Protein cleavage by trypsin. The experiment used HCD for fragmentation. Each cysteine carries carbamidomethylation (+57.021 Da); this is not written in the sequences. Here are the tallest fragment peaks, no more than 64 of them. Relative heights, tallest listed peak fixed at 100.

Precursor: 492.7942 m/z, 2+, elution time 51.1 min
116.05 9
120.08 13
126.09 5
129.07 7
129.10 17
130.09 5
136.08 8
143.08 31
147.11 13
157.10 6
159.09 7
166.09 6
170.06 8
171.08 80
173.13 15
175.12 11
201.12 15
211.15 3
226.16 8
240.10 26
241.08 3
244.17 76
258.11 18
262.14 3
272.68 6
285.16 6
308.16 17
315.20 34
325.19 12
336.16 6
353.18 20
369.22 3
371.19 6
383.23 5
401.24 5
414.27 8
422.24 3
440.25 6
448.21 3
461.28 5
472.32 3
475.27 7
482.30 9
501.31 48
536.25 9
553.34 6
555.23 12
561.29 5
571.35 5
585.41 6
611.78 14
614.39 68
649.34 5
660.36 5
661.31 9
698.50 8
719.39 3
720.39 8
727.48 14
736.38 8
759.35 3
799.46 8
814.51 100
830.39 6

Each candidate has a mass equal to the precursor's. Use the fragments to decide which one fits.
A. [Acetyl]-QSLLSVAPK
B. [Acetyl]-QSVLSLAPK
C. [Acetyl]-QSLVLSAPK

Final answer: A, [Acetyl]-QSLLSVAPK.

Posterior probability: 99%
Annotation:
mz,ion
147.11,y1 +K
244.17,y2 +P
315.20,y3 +A
414.27,y4 +V
501.31,y5 +S
614.39,y6 +L
727.48,y7 +L
814.51,y8 +S
171.08,b1 +[Acetyl]-Q
258.11,b2 +S
371.19,b3 +L
129.10,y1-H2O
130.09,y1-NH3
226.16,y2-H2O
240.10,b2-H2O
241.08,b2-NH3
353.18,b3-H2O
143.08,a1
173.13,internal-SL-CO
201.12,internal-SL
401.24,internal-SLLS